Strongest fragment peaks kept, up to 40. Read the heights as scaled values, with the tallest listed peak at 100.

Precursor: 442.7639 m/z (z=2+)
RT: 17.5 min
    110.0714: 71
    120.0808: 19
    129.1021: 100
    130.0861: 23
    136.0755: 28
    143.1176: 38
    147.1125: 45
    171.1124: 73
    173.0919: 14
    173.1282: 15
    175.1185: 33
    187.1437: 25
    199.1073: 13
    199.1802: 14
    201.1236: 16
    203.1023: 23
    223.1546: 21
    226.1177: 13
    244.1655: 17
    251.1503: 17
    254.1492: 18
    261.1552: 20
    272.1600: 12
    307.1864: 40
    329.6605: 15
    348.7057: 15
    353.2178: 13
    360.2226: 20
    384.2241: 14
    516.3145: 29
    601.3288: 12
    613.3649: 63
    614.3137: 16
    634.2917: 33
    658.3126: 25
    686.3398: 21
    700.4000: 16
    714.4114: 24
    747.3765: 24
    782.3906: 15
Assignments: 147.11 is y1; 261.16 is y2; 360.22 is y3; 516.31 is y5; 613.36 is y6; 307.19 is y6^2; 714.41 is y7; 171.11 is b2; 272.16 is b3; 129.10 is y1-H2O; 130.09 is y1-NH3; 348.71 is y7-H2O^2; 384.22 is y8-H2O^2; 254.15 is b3-H2O; 143.12 is a2; 244.17 is a3; 173.09 is internal AT; 199.11 is internal TP; 353.22 is internal PGVV
Candidate peptides:
- VATPGVVNK (0.99)
Precursor error: +0.6 ppm; Explained intensity: 56%; Backbone bonds with an ion: 6 of 8; From protein: Paired box protein Pax-5-like isoform X1 (LOC116291861, A0A6P8HQJ1); Residues: 81-89; Measured neutral mass: 883.513 Da; Order not shown by the fragments: V1-A2, G5-V6

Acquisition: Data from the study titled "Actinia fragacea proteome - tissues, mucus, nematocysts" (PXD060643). The origin of the sample is Actinia fragacea. Experimental condition: material: nematocysts; extract: SDT buffer protein extract, trypsin digest. Cleavage enzyme: trypsin. Note that the instrument was Q Exactive HF.